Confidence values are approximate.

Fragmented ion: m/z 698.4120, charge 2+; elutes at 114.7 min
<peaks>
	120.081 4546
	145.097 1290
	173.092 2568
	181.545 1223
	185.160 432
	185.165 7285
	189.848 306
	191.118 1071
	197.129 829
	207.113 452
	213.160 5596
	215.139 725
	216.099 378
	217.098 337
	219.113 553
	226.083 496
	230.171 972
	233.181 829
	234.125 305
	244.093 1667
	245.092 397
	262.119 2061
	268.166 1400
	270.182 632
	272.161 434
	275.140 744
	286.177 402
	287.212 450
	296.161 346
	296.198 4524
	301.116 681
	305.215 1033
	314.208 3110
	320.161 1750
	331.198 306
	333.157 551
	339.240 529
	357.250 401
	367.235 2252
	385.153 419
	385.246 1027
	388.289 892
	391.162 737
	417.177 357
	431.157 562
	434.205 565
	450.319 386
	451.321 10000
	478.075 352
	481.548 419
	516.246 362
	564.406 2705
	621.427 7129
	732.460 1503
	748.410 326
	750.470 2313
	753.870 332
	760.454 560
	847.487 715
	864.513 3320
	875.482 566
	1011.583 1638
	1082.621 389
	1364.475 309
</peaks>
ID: VITAFNEGLK(tmtpro) (99%)
Modifications: a TMTpro tag on K10
Chemical formula: C58[13C]7H107N13[15N]2O18
Mass error: +0.0 ppm
Explained intensity: 84%
Backbone bonds with an ion: 8 of 9
Residues the ladder does not order: V1-I2
Interpreted peaks:
- y_1, 451.321
- y_2, 564.406
- y_3, 621.427
- y_4, 750.470
- y_5, 864.513
- y_6, 1011.583
- y_7, 1082.621
- b_2, 213.160
- b_3, 314.208
- b_4, 385.246
- y_4-H2O, 732.460
- y_5-NH3, 847.487
- b_3-H2O, 296.198
- b_4-H2O, 367.235
- a_2, 185.165
- a_4, 357.250
- int. TA-CO, 145.097
- int. TA, 173.092
- int. AF-CO, 191.118
- int. IT-H2O, 197.129
- int. IT, 215.139
- int. NE-CO, 216.099
- int. AF, 219.113
- int. NE-H2O, 226.083
- int. FN-CO, 234.125
- int. NE, 244.093
- int. FN, 262.119
- int. ITA-H2O, 268.166
- int. ITA, 286.177
- int. NEG, 301.116
- int. TAF, 320.161
- int. AFN, 333.157
- int. FNE, 391.162
- int. TAFN, 434.205
- immonium F, 120.081
- cleaved tag, 305.215

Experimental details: Taxonomy: Mus musculus. Enzyme: trypsin. Instrument used: Orbitrap Fusion.